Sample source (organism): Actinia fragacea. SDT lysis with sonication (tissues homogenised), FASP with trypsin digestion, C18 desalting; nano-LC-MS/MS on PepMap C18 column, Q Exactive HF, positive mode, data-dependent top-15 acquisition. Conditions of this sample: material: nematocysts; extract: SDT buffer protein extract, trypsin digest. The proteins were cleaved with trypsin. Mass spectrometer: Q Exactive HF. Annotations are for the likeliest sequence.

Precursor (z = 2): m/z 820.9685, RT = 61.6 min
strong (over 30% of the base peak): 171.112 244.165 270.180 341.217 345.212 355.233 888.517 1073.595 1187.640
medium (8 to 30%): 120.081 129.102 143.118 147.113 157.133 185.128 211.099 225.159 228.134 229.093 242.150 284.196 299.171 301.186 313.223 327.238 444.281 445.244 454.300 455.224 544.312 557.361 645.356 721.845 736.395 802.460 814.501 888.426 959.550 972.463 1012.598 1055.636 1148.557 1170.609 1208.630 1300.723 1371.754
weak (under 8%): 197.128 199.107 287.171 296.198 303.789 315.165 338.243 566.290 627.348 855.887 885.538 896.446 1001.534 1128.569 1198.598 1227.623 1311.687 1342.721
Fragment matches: 120.081 immonium F | 129.102 y1-H2O | 143.118 a2 | 147.113 y1 | 157.133 internal AI-CO | 171.112 b2 | 185.128 internal AI | 199.107 internal TP | 228.134 internal IN | 229.093 internal NN | 242.150 internal AVA | 244.165 y2 | 270.180 b3 | 284.196 internal VAI | 299.171 internal AIN | 313.223 a4 | 341.217 b4 | 345.212 y3 | 355.233 internal AVAI | 444.281 y4 | 445.244 internal PSFI | 454.300 b5 | 544.312 internal PSFIV | 557.361 y5 | 645.356 internal PSFIVT | 736.395 b8-NH3 | 888.517 y8 | 959.550 y9 | 1073.595 y10 | 1170.609 y11-NH3 | 1187.640 y11 | 1300.723 y12 | 1371.754 y13
Candidate sequences:
  VAVAINNAPSFIVTPK (99%)
Modifications: none
Formula: C76H125N19O21
Bonds covered: 12 of 15
Protein match: Uncharacterized protein LOC116292758 (LOC116292758, A0A6P8HTF7)
Precursor neutral mass: 1639.922 Da